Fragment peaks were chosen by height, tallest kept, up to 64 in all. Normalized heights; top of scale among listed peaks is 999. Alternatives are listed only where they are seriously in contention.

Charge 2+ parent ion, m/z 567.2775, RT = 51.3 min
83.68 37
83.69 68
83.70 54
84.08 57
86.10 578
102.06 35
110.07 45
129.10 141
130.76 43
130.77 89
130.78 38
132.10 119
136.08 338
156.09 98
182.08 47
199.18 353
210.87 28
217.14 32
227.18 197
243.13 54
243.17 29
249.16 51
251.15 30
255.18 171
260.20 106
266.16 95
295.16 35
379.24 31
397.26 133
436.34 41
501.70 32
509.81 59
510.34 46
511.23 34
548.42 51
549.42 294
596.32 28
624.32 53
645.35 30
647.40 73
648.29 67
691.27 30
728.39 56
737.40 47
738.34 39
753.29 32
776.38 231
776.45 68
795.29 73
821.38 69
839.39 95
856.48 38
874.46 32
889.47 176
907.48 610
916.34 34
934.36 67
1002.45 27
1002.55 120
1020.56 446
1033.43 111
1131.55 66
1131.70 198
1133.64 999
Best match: TEIHEQTYL
Match probability: 0.70
Competing matches: TEIHEQTYI (prob. 0.20)
I/L variants: identical fragment masses.
Peak assignments (first sequence): 86.10 (imm L/I); 136.08 (imm Y); 132.10 (y1); 839.39 (b7); 821.38 (b7-H2O); 110.07 (imm H); 738.34 (b6); 102.06 (imm E); 295.16 (y2); 1002.45 (b8)
Likely also present: ILMEHIHKL/2 at m/z 567.33, with 227.18 (b2); 260.20 (y2); 397.26 (y3); 510.34 (y4); 624.32 (b5); 647.40 (y5); 737.40 (b6); 776.45 (y6); 874.46 (b7); 907.48 (y7); 1002.55 (b8); 1020.56 (y8)

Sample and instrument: Species sampled: Homo sapiens. Sample details: material: lung tumor tissue; clinical group: non-small cell lung carcinoma; extract: MHC class I immunoprecipitation (W6/32), eluted peptides. Take into account that no protease digestion was applied to these peptides. Instrument for these spectra: orbitrap.